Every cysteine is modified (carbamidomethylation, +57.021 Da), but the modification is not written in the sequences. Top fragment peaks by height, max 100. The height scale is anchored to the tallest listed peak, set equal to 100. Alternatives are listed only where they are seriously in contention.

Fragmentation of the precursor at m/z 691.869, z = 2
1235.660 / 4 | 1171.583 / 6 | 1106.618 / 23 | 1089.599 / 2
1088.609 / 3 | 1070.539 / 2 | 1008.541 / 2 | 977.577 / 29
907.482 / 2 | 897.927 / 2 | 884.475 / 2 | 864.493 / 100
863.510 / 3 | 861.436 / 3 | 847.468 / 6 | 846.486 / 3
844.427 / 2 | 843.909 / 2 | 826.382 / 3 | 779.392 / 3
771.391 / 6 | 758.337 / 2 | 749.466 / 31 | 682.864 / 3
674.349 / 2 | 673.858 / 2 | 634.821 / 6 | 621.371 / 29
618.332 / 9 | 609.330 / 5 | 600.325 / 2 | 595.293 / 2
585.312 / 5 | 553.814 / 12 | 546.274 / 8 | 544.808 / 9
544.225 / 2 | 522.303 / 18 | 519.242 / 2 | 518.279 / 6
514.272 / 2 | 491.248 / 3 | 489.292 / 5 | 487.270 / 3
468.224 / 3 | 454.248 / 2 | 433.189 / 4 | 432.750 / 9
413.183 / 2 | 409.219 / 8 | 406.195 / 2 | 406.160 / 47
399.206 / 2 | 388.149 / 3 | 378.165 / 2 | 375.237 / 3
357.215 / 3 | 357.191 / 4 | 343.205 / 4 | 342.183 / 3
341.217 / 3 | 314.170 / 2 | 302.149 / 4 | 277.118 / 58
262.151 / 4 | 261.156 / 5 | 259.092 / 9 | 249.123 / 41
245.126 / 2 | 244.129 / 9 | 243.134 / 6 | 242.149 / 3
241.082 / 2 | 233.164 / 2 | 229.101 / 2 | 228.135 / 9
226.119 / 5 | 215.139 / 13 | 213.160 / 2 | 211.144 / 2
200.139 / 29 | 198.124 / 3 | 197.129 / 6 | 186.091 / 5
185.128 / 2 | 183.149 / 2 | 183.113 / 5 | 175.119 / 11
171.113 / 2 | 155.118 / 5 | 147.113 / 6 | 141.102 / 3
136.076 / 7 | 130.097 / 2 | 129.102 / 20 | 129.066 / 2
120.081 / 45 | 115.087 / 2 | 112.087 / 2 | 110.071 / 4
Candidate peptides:
  FEEIN[+0.9840]KVLFSR | near certain
Chemical formula: C64H99N15O19; Monoisotopic mass: 1381.7242 Da; Bond coverage: 10 of 10; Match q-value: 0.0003; Measured neutral mass: 1381.723 Da
Fragment matches:
  864.493 y7
  277.118 b2
  406.160 b3
  120.081 immonium F
  249.123 a2
  749.466 y6
  621.371 y5
  977.577 y8
  1106.618 y9
  522.303 y4
  215.139 internal EI-CO
  553.814 y9^2+
  175.119 y1
  618.332 y10^2+
  244.129 internal N[+0.9840]K
  544.808 y9-H2O^2+
  432.750 y7^2+
  259.092 internal EE
  409.219 y3
  243.134 internal EI
  847.468 y7-NH3
  609.330 y10-H2O^2+
  489.292 y8^2+
  262.151 y2
  1235.660 y10
  1088.609 y9-H2O
  375.237 y6^2+
  357.215 internal IN[+0.9840]K
  491.248 a4
  846.486 y7-H2O
  388.149 b3-H2O
  861.436 b7
  682.864 p-H2O^2+
  519.242 b4
  378.165 a3
  241.082 internal EE-H2O
  112.087 immonium R-NH3
  213.160 internal VL
  245.126 y2-NH3
  1089.599 y9-NH3

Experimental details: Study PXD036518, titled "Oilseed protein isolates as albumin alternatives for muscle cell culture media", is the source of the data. The sample: organism: Glycine max; material: soybean protein isolate; extract: alkaline extraction, acid precipitation, soluble at pH 7.2, ultrafiltration 3 kDa. Proteins were subjected to digestion with trypsin. Mass spectrometer Orbitrap Exploris 480, fragmentation HCD.